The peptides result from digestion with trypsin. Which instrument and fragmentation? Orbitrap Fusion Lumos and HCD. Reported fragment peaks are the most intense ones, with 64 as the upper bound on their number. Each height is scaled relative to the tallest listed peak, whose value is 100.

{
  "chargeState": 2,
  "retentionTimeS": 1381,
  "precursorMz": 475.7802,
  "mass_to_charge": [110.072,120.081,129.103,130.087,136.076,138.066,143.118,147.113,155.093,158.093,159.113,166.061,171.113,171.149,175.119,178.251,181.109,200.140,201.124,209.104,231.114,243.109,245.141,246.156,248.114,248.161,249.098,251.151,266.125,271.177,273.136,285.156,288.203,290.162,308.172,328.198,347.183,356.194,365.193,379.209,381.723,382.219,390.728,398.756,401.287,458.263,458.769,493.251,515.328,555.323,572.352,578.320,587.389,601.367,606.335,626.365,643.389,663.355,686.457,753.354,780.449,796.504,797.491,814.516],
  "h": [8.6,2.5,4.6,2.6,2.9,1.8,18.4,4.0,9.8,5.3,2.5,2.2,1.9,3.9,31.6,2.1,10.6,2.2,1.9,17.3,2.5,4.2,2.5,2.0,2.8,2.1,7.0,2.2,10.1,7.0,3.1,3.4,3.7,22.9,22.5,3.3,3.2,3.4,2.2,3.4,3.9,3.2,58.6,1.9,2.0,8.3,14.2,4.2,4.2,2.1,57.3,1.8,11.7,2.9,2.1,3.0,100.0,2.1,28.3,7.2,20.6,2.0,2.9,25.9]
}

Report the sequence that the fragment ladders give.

For the precursor at m/z 475.7802 in charge state 2+, the neutral mass is 949.546 Da.

y ladder, read from the C-terminal end, beginning with water plus a proton (19.018):
y1 175.119: +156.101 = R
y2 288.203: +113.084 = L/I
y3 401.287: +113.084 = L/I
y4 515.328: +114.041 = N
y5 572.352: +57.024 = G
y6 643.389: +71.037 = A
y7 780.449: +137.060 = H
From: last y ion; to: whole peptide (MH+); difference: 170.10 = a gap (could be A + V, or G + L/I, in either order)

With a proton (1.007) as the starting point, the b ladder from the N-terminus reads:
b2 171.113: +170.106 = a gap (could be A + V, or G + L/I, in either order)
b3 308.172: +137.059 = H
b4 379.209: +71.037 = A
b(n) 663.355: +284.146 = a gap (could be F + H, or Q + R, in either order)
MH+ less water exceeds the last b ion by 269.19, corresponding to a gap (could be L/I + R, in either order)

The steps fix [gap 170.106]HAGNLLR, where a mass stands for residues that they leave open. L = Leu or Ile.

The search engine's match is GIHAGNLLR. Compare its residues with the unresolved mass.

Gap 170.106 -> GI (170.106)
The whole peptide comes to 949.546 Da, against 949.546 measured.

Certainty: 0.99
Ions assigned:
y6	643.39
y7++	390.73
y5	572.35
y1	175.12
b3-H2O	290.16
b3	308.17
y7	780.45
a2	143.12
internal HA	209.10
internal HA-CO	181.11
H immonium	110.07
y2-NH3	271.18
y1-NH3	158.09
internal AGN	243.11
y4	515.33
y2	288.20
internal GNL	285.16
b4	379.21
internal AGNL	356.19
y6-NH3	626.37
internal IH	251.15
y5-NH3	555.32
b7	663.36
y3	401.29
b2	171.11
Probable co-eluting peptide: HQVISVLR/2 at m/z 476.29, with b2 266.13, b3 365.19, y5 587.39, y6 686.46, y7 814.52